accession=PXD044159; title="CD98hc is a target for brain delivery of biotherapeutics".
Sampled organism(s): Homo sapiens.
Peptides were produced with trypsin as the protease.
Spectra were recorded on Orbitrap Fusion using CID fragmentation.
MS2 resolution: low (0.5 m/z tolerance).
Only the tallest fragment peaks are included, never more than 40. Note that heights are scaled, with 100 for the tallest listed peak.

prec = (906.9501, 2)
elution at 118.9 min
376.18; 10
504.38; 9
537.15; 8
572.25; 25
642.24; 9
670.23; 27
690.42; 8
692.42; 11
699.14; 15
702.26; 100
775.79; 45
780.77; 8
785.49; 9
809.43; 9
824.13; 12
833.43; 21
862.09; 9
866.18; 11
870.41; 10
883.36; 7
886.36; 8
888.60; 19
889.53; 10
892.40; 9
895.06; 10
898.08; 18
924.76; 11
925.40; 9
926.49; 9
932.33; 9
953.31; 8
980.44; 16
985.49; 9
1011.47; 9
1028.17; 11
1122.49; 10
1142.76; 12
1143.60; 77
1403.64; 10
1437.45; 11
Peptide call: FDFPYPNVEEAQK[TMT6plex] [99%]
Formula: C82[13C]4H122N17[15N]O25; Calculated monoisotopic mass: 1811.8933 Da; Share of listed intensity explained: 59%; Cleavages seen: 7 of 12; Protein match: Coiled-coil and C2 domain-containing protein 1A (CC2D1A, Q6P1N0); Residues: 684-696; Protein's organism: Homo sapiens; Observed mass: 1811.886 Da; Residues whose order the peaks leave open: F1-D2, P4-Y5, P6-N7, E9-A11
Peak identities:
376.18: y1
504.38: y2
833.43: y5
932.33: y6
1143.60: y8
572.25: y8²⁺
1403.64: y10
702.26: y10²⁺
775.79: y11²⁺
670.23: b5
980.44: b8
1437.45: b12
642.24: a5
898.08: precursor-H2O²⁺